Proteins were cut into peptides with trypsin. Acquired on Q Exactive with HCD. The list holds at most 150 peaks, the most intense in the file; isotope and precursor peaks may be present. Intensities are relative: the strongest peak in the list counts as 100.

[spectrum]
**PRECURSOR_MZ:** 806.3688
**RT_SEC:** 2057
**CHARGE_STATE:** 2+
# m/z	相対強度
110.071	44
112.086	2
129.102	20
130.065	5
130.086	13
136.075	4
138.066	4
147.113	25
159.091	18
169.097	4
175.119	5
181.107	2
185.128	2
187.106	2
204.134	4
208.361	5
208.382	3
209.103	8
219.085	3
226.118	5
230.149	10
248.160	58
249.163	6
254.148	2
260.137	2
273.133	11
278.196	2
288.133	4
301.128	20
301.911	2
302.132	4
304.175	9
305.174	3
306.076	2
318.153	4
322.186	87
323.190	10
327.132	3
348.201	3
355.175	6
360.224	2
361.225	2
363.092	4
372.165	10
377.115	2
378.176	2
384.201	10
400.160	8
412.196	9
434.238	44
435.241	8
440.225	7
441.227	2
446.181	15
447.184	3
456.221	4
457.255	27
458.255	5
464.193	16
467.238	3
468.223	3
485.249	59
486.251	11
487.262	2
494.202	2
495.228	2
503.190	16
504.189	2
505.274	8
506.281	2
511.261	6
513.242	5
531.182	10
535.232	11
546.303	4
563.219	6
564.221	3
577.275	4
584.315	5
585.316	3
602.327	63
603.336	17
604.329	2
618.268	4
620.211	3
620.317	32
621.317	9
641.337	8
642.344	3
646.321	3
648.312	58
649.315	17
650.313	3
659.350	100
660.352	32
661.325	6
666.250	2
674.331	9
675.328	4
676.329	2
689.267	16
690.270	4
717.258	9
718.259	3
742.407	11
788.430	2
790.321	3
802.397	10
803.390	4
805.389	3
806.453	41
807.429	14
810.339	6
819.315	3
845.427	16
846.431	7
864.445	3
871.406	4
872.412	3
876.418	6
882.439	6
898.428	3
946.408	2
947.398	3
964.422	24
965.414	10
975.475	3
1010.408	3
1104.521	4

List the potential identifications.
LAHYYPGC(triox)GPAWTK
Match confidence: very likely, 90%

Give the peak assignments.
110.071 is H immonium | 129.102 is y1-H2O | 130.086 is y1-NH3 | 136.075 is Y immonium | 147.113 is y1 | 159.091 is W immonium | 169.097 is internal PA | 181.107 is internal AH-CO | 185.128 is b2 | 209.103 is internal AH | 226.118 is internal GPA | 230.149 is y2-H2O | 248.160 is y2 | 249.163 is y2 M+1 | 260.137 is internal WT-CO | 273.133 is internal HY-CO | 288.133 is internal WT | 301.128 is internal HY | 302.132 is internal HY M+1 | 304.175 is b3-H2O | 306.076 is internal PGC(triox) | 322.186 is b3 | 323.190 is b3 M+1 | 327.132 is internal YY | 355.175 is internal PAW | 372.165 is internal AHY | 377.115 is internal C(triox)GPA | 412.196 is internal GPAW | 434.238 is y3 | 435.241 is y3 M+1 | 456.221 is internal PAWT | 457.255 is a4 | 458.255 is a4 M+1 | 464.193 is internal HYY | 467.238 is b4-H2O | 485.249 is b4 | 486.251 is b4 M+1 | 487.262 is y4-H2O | 505.274 is y4 | 506.281 is y4 M+1 | 531.182 is internal PGC(triox)GPA | 535.232 is internal AHYY | 584.315 is y5-H2O | 585.316 is y5-H2O M+1 | 602.327 is y5 | 603.336 is y5 M+1 | 620.317 is a5 | 621.317 is a5 M+1 | 641.337 is y6-H2O | 642.344 is y6-H2O M+1 | 648.312 is b5 | 649.315 is b5 M+1 | 650.313 is b5 M+2 | 659.350 is y6 | 660.352 is y6 M+1 | 810.339 is y7 | 946.408 is y9-H2O | 947.398 is y9-NH3 | 964.422 is y9 | 1010.408 is b9

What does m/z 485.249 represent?
m/z 485.249 is labelled b4, which refers to the first 4 residues (LAHY), charge 1+.

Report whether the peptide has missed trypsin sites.
Missed cleavages: none.